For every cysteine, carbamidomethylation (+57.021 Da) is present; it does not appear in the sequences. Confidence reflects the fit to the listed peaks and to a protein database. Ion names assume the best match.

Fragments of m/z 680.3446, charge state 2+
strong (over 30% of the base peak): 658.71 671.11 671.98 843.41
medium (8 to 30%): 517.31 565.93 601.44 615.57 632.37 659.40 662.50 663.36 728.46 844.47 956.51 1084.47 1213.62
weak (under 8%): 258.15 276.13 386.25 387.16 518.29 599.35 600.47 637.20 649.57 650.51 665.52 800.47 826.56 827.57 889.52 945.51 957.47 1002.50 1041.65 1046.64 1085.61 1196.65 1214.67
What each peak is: 276.13 [y2 +EK], 517.31 [y4 +IQ], 632.37 [y5 +D], 945.51 [y8 +LAE], 599.35 [b5], 728.46 [b6 +E], 843.41 [b7 +D], 956.51 [b8 +I], 1084.47 [b9 +Q], 1213.62 [b10 +E], 258.15 [y2-H2O], 386.25 [y3-H2O], 1196.65 [b10-NH3], 671.11 [parent-H2O++], 518.29 [y4 iso1], 600.47 [b5 iso1], 844.47 [b7 iso1], 957.47 [b8 iso1], 1085.61 [b9 iso1], 1214.67 [b10 iso1]
Top hit: (carb)-TNRLAEDIQEK (confidence 80%)

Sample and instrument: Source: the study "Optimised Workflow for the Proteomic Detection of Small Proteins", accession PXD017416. Source species: Bacillus subtilis subsp. subtilis str. 168. Experimental condition: strain: 168 trp+; material: cells; extract: Lys-C digest; method: LTQ Orbitrap Elite, CID. Precursor fragmentation: CID. Low-resolution MS/MS; allow 0.5 m/z on fragment masses.